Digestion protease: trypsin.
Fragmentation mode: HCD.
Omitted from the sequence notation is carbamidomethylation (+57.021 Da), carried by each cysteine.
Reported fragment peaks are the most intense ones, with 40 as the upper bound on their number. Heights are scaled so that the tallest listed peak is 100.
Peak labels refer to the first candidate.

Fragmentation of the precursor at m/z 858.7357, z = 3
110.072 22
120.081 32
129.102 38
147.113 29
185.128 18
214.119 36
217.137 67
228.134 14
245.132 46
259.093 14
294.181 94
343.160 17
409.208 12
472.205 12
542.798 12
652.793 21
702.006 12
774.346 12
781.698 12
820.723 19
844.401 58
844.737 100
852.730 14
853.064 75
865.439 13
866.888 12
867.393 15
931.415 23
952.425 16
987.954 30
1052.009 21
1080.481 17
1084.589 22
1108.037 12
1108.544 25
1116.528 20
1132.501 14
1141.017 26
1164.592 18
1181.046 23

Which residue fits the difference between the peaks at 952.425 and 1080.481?
Spacing 128.056 -> glutamine (Q), residue mass 128.059.

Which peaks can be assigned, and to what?
imm H (110.07) | imm F (120.08) | y1-H2O (129.10) | y1 (147.11) | b2 (214.12) | internal EE (259.09) | y2 (294.18) | b3 (343.16) | y3 (409.21) | b4 (472.21) | y11²⁺ (652.79) | y20³⁺ (820.72) | prec-H2O³⁺ (852.73) | prec-NH3³⁺ (853.06) | y14²⁺ (866.89) | y14²⁺ 13C (867.39) | y15²⁺ (931.42) | y8 (952.43) | y16²⁺ (987.95) | y17²⁺ (1052.01) | y9 (1080.48) | y18²⁺ (1116.53) | b19-NH3²⁺ (1132.50) | b19²⁺ (1141.02) | y19²⁺ (1181.05)

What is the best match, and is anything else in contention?
1) [Carbamyl]-AVEEKIEWLESHQDADIEDFK, probability 99%